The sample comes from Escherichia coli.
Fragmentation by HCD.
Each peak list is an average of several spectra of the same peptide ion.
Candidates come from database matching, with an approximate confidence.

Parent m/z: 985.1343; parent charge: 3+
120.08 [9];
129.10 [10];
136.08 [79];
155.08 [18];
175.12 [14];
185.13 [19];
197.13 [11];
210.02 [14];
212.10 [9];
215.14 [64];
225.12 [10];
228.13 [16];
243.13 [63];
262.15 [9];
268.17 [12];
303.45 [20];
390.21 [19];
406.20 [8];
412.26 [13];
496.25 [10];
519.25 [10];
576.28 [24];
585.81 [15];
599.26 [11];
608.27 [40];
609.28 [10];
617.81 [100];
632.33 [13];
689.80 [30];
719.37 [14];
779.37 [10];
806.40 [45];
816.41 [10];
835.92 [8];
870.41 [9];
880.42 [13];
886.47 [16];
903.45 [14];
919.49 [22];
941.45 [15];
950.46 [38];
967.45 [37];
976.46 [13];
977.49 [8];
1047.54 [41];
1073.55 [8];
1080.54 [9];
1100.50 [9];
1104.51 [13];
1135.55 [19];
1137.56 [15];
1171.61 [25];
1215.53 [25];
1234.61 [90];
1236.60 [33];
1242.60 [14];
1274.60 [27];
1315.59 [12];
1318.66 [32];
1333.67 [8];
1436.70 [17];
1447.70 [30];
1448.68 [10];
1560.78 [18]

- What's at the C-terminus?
  Arginine [R].

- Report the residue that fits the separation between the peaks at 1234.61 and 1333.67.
  The spacing of 99.06 matches valine (V), whose residue mass is 99.07.

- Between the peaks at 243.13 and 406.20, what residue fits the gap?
  The gap is 163.07, which matches tyrosine (Y), residue mass 163.06.

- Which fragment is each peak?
  175.12  y1
262.15  y2
390.21  y4
519.25  y5
632.33  y6
779.37  y7
880.42  y8
967.45  y9
1080.54  y10
1137.56  y11
1234.61  y12
617.81  y12^2
1333.67  y13
1274.60  y24^2
243.13  b2
406.20  b3
903.45  y9-64
1073.55  y11-64
585.81  y12-64^2
1242.60  y24-64^2
225.12  b2-18
215.14  a2
155.08  internal PG
197.13  internal VP
212.10  internal PN
268.17  internal PGL
136.08  imm(Y)

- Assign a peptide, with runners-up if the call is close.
  EIYPNGTETHTYVDVPGLSTM(+15.99)LEGASR - 0.99

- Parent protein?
  Pantothenate synthetase (panC, P31663), residues 97 to 123.

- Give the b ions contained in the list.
  b2 and b3.

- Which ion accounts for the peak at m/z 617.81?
  That's y12^2 at m/z 617.81, in other words the last 12 residues (PGLSTMLEGASR), charge 2+.

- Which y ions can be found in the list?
  y1, y2, y4, y5, y6, y7, y8, y9, y10, y11, y12, y13 and y24.